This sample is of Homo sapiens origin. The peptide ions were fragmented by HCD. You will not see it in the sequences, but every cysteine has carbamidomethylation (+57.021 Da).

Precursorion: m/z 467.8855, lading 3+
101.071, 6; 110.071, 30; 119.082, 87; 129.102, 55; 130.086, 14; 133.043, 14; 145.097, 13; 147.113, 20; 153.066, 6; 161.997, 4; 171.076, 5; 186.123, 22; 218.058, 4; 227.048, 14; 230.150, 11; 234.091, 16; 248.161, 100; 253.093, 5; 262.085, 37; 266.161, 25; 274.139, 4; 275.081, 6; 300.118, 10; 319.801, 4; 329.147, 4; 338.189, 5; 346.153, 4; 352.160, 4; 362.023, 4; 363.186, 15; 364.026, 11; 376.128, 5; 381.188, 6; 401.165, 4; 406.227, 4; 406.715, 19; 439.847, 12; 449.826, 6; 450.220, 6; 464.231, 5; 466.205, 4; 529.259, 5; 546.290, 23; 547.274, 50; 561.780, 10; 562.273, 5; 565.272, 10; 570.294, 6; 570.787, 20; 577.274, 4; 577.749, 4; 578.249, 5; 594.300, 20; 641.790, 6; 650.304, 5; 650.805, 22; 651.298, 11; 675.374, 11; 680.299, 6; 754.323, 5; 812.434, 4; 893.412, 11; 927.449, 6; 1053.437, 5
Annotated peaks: imm(H) 110.07, y1-H2O 129.10, y1-NH3 130.09, imm(C(cam)) 133.04, y1 147.11, y2-H2O 230.15, a2 234.09, y2 248.16, internal-DH 253.09, b2 262.09, internal-HK 266.16, y5^2 274.14, internal-CN 275.08, internal-PSN[Deamidated] 300.12, internal-NVD 329.15, y6^2 338.19, internal-VDH 352.16, y3 363.19, b3 376.13, internal-DHK 381.19, internal-PSN[Deamidated]T 401.17, y7^2 406.72, y4 450.22, y8^2 464.23, internal-NVDH 466.21, y5-H2O 529.26, y5 547.27, y10-H2O^2 561.78, y10-NH3^2 562.27, y10^2 570.79, b10^2 577.75, b10^2 M+1 578.25, y11-H2O^2 641.79, y11^2 650.81, y6 675.37, y7 812.43, y8 927.45
Rank 1: TCNVDHKPSN[Deamidated]TK
Estimated confidence: 0.99
Not ruled out: none close
PTMs: deamidation on N10
Molecular formula: C56H92N18O22S
Error: -0.5 ppm
Share of listed intensity explained: 65%
Bonds covered: 11 of 11
Precursor neutral mass: 1400.635 Da
Order not fixed by the main ion series: none